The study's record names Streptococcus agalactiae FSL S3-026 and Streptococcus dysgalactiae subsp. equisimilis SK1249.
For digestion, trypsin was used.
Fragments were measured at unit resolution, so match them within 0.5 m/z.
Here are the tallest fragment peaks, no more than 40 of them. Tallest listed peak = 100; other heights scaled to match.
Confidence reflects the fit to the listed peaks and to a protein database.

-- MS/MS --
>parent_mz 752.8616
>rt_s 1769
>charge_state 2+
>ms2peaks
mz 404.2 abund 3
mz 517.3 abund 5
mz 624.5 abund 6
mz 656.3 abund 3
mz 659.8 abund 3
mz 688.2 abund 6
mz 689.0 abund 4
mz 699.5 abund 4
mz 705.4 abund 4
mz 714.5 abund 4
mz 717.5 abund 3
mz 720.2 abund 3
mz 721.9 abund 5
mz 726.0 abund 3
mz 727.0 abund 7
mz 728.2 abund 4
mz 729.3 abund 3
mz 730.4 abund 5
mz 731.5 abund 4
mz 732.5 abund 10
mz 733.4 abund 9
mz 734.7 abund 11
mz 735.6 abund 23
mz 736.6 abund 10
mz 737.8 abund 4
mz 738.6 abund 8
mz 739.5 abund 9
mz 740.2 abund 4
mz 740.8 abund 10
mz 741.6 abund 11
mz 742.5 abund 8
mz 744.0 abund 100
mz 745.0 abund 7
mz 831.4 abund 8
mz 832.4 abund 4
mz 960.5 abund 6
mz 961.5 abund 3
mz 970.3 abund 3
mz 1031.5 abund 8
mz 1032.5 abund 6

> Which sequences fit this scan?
{"EGASEAEANEIKEK": "almost certain, 99%"}

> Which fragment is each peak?
y3 404.2 | y4 517.3 | b7-H2O 656.3 | y12²⁺ 659.8 | parent-H2O²⁺ 744.0 | y7 831.4 | y7 isotope 832.4 | y8 960.5 | y8 isotope 961.5 | b10-H2O 970.3 | y9 1031.5 | y9 isotope 1032.5

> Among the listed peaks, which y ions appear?
y3, y4, y7, y8, y9 and y12.

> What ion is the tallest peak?
m/z 744.0, ion parent-H2O²⁺, the whole peptide after loss of water.

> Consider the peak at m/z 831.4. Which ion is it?
The annotation at m/z 831.4 is y7, which stands for the last 7 residues (ANEIKEK), charge 1+.